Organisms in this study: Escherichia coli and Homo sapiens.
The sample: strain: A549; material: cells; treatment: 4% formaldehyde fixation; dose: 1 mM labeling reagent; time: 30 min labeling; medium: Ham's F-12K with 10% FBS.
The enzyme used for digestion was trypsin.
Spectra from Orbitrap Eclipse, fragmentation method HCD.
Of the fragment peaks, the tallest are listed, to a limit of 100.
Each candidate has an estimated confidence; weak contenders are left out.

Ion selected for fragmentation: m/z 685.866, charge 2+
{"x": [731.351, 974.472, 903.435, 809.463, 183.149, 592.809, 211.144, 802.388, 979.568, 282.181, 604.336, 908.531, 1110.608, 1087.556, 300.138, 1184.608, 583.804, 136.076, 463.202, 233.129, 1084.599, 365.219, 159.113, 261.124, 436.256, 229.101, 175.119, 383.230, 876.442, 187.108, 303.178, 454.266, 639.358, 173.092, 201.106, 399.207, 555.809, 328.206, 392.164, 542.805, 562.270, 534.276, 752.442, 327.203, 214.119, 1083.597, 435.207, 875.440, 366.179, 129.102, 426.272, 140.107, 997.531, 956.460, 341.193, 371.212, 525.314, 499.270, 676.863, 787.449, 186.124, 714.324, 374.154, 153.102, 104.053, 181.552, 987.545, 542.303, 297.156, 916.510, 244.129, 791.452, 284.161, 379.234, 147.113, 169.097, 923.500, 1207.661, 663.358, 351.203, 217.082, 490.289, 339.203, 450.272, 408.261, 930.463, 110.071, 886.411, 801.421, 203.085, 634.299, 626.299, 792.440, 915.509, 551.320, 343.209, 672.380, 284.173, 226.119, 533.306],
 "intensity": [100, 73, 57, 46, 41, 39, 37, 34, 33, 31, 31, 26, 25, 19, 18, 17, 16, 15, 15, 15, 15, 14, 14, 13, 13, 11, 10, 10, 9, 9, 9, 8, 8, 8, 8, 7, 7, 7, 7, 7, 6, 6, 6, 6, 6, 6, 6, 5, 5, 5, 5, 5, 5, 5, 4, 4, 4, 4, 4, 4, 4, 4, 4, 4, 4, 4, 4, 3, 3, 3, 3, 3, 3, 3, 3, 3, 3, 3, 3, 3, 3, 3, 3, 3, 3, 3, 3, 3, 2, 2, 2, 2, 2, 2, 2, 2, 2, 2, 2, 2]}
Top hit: YPMAVGLNK[Propionyl]GHK (confidence 90%)
Mods: propionylation on K9; Protein: Large ribosomal subunit protein eL36 (RPL36, Q9Y3U8); Position in protein: 5-16
Marked peaks:
147.113 y1
284.173 y2
341.193 y3
525.314 y4
639.358 y5
752.442 y6
809.463 y7
908.531 y8
979.568 y9
490.289 y9(2+)
1110.608 y10
555.809 y10(2+)
1207.661 y11
604.336 y11(2+)
261.124 b2
392.164 b3
463.202 b4
562.270 b5
1087.556 b10
129.102 y1-H2O
792.440 y7-NH3
374.154 b3-H2O
233.129 a2
435.207 a4
534.276 a5
676.863 parent-H2O(2+)
300.138 int. PMA
399.207 int. PMAV
104.053 imm M
110.071 imm H
136.076 imm Y